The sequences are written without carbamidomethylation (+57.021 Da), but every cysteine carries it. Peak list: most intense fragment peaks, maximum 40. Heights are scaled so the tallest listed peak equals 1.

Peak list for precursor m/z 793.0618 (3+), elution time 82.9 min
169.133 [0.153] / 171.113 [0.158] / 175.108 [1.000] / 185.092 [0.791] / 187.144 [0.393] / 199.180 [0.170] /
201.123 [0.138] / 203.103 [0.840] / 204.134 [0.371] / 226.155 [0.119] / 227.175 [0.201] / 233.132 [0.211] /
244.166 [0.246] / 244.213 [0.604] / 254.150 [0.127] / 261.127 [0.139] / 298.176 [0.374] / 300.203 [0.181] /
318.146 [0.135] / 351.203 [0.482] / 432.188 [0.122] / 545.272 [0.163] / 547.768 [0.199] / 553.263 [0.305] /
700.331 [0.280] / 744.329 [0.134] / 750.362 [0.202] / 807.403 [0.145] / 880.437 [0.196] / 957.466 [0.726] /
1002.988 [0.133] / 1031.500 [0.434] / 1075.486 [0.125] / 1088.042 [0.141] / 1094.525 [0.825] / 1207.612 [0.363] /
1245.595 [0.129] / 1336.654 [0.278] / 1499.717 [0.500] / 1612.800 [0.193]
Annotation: 204.134 is y2 | 351.203 is y3 | 553.263 is y5 | 700.331 is y6 | 957.466 is y9 | 1094.525 is y10 | 547.768 is y10 2+ | 1207.612 is y11 | 1336.654 is y12 | 1499.717 is y13 | 750.362 is y13 2+ | 1612.800 is y14 | 880.437 is y15 2+ | 1002.988 is y18 2+ | 1031.500 is y19 2+ | 1088.042 is y20 2+ | 203.103 is b2 | 185.092 is b2-H2O | 298.176 is b3-H2O | 175.108 is a2 | 171.113 is int(LG) | 201.123 is int(TV)
Top hit: TTLGGSTFLYEIHGTVFSDFGK (99%)
Chemical formula: C110H161N25O34 | Monoisotopic mass: 2376.1638 Da | Precursor mass error: -0.1 ppm | Matched intensity: 72% | Bond coverage: 14 of 21 | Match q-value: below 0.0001 | Taxon: Entamoeba histolytica

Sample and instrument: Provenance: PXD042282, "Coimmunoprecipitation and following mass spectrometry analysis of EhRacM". Material from Entamoeba histolytica HM-1:IMSS was analysed. Recorded for this sample: strain: HM-1:IMSS; material: trophozoites; genotype: empty vector (pEhEx-HA mock); treatment: DSP crosslinking; medium: BIS medium; extract: anti-HA co-immunoprecipitation eluate. Proteins were cut into peptides with trypsin. MS/MS acquired on Orbitrap Fusion Lumos.